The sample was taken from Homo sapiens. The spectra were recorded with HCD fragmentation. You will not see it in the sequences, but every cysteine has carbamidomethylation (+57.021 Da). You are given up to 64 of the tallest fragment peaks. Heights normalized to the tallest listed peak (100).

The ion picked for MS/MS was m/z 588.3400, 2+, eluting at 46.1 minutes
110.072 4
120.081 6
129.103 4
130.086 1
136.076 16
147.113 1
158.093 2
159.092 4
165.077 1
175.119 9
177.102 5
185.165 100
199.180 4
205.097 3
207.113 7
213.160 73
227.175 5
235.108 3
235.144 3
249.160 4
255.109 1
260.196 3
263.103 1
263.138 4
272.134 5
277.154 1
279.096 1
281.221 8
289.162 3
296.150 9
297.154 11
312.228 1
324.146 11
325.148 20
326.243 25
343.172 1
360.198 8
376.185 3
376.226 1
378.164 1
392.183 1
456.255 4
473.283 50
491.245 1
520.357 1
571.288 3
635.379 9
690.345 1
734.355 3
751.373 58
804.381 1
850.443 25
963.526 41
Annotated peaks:
y1+	175.119
y2+	289.162
y3+	360.198
y4+	473.283
y6+	751.373
y7+	850.443
y8+	963.526
b2+	213.160
b3+	326.243
y1-NH3+	158.093
y2-NH3+	272.134
y3-NH3+	343.172
y4-NH3+	456.255
y5-NH3+	571.288
a2+	185.165
internal-IL-CO	199.180
internal-IL	227.175
internal-VY-CO	235.144
internal-VY	263.138
internal-YD	279.096
internal-LVY	376.226
internal-VYD	378.164
internal-YDI	392.183
immonium Y	136.076
Ranking:
- VILVYDIANR, almost certain
Error: -4.7 ppm
Intensity explained: 78%
Backbone bonds with an ion: 7 of 9
Precursor neutral mass: 1174.665 Da
Stretches of unproven order: V1-I2, Y5-D6